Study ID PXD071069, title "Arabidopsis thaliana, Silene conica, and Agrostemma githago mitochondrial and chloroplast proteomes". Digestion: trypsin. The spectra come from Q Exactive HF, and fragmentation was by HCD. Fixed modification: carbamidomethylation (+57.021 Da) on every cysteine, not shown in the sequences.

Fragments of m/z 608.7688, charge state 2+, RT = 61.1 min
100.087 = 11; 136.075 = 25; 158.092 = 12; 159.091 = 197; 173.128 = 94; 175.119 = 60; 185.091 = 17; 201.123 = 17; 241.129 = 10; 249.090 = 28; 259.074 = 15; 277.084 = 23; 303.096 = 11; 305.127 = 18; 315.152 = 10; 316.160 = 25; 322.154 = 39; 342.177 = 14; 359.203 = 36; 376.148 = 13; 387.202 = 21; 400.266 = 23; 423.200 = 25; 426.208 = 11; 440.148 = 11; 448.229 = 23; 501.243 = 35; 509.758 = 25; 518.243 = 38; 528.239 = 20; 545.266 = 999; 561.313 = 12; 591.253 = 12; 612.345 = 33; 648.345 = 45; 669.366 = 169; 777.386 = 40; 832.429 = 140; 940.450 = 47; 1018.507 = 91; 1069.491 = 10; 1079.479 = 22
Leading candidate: M(ox)EYESISWR
Est. probability: 0.99
PTMs: oxidation on M1
Calculated monoisotopic mass: 1215.5230 Da
Neutral mass: 1215.523 Da
Residues whose order the peaks leave open: S7-W8
Peaks accounted for: 136.075 imm Y, 158.092 y(1)-17, 159.091 imm W, 175.119 y(1), 249.090 a(2), 259.074 b(2)-18, 277.084 b(2), 316.160 y(5)-17^2, 376.148 b(3)-64, 387.202 ISW internal, 440.148 b(3), 448.229 y(3), 561.313 y(4), 648.345 y(5), 777.386 y(6), 940.450 y(7), 1069.491 y(8)